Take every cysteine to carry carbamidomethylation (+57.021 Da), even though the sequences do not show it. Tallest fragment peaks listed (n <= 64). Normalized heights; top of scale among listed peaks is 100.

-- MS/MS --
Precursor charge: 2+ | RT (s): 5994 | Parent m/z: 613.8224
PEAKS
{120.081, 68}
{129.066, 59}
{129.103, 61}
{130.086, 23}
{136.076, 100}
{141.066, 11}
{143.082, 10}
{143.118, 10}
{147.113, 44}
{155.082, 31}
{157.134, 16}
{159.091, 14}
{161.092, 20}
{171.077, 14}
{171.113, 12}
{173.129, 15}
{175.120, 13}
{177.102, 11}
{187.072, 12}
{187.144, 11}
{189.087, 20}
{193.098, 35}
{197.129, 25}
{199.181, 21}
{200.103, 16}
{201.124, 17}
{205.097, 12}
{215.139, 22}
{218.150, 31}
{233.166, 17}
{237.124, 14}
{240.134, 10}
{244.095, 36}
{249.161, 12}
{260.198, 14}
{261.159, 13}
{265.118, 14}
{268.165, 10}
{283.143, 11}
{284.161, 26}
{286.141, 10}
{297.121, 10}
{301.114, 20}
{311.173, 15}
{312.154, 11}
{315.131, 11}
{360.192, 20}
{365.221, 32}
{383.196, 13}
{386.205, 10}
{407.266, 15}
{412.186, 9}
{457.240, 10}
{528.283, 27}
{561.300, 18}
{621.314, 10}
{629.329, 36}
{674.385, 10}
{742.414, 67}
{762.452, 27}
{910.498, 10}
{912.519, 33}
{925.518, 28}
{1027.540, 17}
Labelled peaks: 147.113 (y1); 218.150 (y2); 365.221 (y3); 528.283 (y4); 629.329 (y5); 742.414 (y6); 912.519 (y8); 1027.540 (y9); 129.066 (b2); 200.103 (b3); 315.131 (b4); 129.103 (y1-H2O); 130.086 (y1-NH3); 201.124 (y2-NH3); 297.121 (b4-H2O); 143.118 (int. GI-CO); 171.113 (int. GI); 187.072 (int. AD); 187.144 (int. LT-CO); 197.129 (int. LT-H2O); 215.139 (int. LT); 237.124 (int. TY-CO); 244.095 (int. GAD); 265.118 (int. TY); 286.141 (int. DGI); 301.114 (int. GADG); 412.186 (int. TYF); 120.081 (imm(F)); 136.076 (imm(Y))
Best match: AGADGILTYFAK (very strong, 99%)
Elemental formula: C57H87N13O17
Share of listed intensity explained: 60%
Backbone bonds with an ion: 9 of 11
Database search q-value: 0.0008
Measured neutral mass: 1225.630 Da
Order not shown by the fragments: A1-G2, G5-I6

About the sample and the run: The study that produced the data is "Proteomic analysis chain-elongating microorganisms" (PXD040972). Sample details: organism: Clostridium kluyveri-dominated enrichment culture; material: cell pellet; medium: mineral medium. The protein sample was treated with trypsin for digestion. Acquisition details: instrument Q Exactive, fragmentation HCD.